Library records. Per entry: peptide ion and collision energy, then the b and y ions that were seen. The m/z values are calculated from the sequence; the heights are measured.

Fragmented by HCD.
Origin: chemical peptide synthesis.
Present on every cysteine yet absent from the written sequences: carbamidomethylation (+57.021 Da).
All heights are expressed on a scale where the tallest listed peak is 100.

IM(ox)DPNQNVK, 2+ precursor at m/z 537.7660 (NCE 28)
147.113	6	y1
246.181	2	y2
261.127	21	b2
350.193	4	y6^2+
360.224	5	y3
376.154	25	b3
481.224	23	y8^2+
488.283	3	y4
602.326	4	y5
699.378	86	y6
715.308	2	b6
814.405	100	y7
829.351	2	b7
928.419	3	b8
961.441	23	y8

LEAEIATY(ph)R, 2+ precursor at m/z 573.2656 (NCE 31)
175.119	8	y1
243.134	69	b2
295.620	1	y4^2+
314.171	28	b3
352.162	3	y5^2+
418.149	7	y2
443.214	18	b4
516.724	4	y8^2+
519.196	26	y3
556.298	1	b5
590.233	85	y4
703.317	64	y5
832.360	20	y6
903.397	100	y7
1032.440	11	y8

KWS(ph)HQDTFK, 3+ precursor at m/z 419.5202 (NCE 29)
147.113	100	y1
294.181	53	y2
310.123	21	b4^2+
315.182	19	b2
319.661	7	y5^2+
388.190	33	y6^2+
395.229	58	y3
431.666	16	b6^2+
482.190	11	b7^2+
510.256	61	y4
638.314	53	y5
775.373	12	y6

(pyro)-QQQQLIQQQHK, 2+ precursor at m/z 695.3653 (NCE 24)
147.113	16	y1
240.098	13	b2
284.172	22	y2
368.156	28	b3
412.230	16	y3
496.215	75	b4
511.791	12	y8^2+
540.289	29	y4
575.820	21	y9^2+
609.299	100	b5
668.347	90	y5
722.383	37	b6
781.432	72	y6
894.516	31	y7
978.500	6	b8
1022.574	13	y8
1243.618	14	b10

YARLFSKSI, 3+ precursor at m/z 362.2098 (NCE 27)
132.102	14	y1
196.108	2	b3^2+
219.134	33	y2
235.108	4	b2
347.229	6	y3
391.209	12	b3
425.761	12	y7^2+
434.261	12	y4
461.279	100	y8^2+
477.264	4	b8^2+
504.293	8	b4
581.329	4	y5
651.361	6	b5
738.393	10	b6

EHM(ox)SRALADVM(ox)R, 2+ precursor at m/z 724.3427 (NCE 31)
175.119	45	y1
267.109	18	b2
421.223	100	y3
659.821	55	y11^2+
1027.463	73	b9
1034.541	9	y9

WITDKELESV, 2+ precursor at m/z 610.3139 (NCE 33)
118.086	36	y1
205.118	83	y2
300.171	30	b2
334.161	4	y3
401.218	3	b3
516.245	5	b4
704.383	13	y6
773.383	15	b6
819.409	15	y7
886.467	8	b7
920.457	100	y8
1015.509	20	b8
1033.541	18	y9

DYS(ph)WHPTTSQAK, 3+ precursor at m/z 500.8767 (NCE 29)
147.113	13	y1
218.150	8	y2
279.098	12	b2
346.208	1	y3
366.698	38	y7^2+
433.241	5	y4
435.227	18	y8^2+
528.267	6	y9^2+
534.288	15	y5
611.766	22	y10^2+
635.336	12	y6
732.389	100	y7
869.448	5	y8